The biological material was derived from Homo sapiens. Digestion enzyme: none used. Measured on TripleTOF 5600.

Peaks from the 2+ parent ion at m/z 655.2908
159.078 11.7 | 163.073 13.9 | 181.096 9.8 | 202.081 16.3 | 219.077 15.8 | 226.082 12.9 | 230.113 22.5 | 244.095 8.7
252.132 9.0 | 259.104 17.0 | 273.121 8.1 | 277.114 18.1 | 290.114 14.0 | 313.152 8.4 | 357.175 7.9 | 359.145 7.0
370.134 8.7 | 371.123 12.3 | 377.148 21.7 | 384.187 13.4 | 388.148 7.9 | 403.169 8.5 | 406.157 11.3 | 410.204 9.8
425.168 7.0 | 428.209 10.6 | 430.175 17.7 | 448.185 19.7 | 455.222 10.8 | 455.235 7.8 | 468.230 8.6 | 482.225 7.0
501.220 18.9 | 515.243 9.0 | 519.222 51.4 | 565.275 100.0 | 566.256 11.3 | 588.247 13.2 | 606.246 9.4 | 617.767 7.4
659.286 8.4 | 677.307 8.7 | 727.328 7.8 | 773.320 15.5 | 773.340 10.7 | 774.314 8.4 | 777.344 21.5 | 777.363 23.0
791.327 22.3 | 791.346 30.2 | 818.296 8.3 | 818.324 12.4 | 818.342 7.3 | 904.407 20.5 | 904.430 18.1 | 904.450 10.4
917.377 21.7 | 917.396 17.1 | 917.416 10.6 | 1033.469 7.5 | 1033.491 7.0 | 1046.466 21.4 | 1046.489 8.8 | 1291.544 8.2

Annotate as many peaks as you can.
ion	m/z
b2	159.078
y2	163.073
internal-NS	202.081
internal-AM[Oxidation]	219.077
internal-EN-18	226.082
b3	230.113
internal-EN	244.095
y3-18	259.104
internal-SAN	273.121
y3	277.114
internal-AAM[Oxidation]	290.114
b4-64	313.152
internal-NIE	357.175
b4-18	359.145
b4	377.148
b5-64	384.187
y4-18	388.148
y4	406.157
internal-ANIE	428.209
b5-18	430.175
b5	448.185
b6-64	455.222
b6-18	501.220
b6	519.222
b7-18	588.247
b7	606.246
b8-18	659.286
b8	677.307
b9-64	727.328
b9-18	773.320
y8-18	773.340
b9-17	774.314
b9	791.327
y8	791.346
b10	904.430
b11	1033.469

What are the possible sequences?
SAAM[Oxidation]AASANIENSG
Assignment confidence: 0.99

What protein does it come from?
Porimin (TMEM123, Q8N131), residues 29 to 42.

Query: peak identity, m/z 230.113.
m/z: 230.113 | Ion: b3 | Description: the first 3 residues (SAA), charge 1+

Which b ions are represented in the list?
b2, b3, b4, b5, b6, b7, b8, b9, b10 and b11.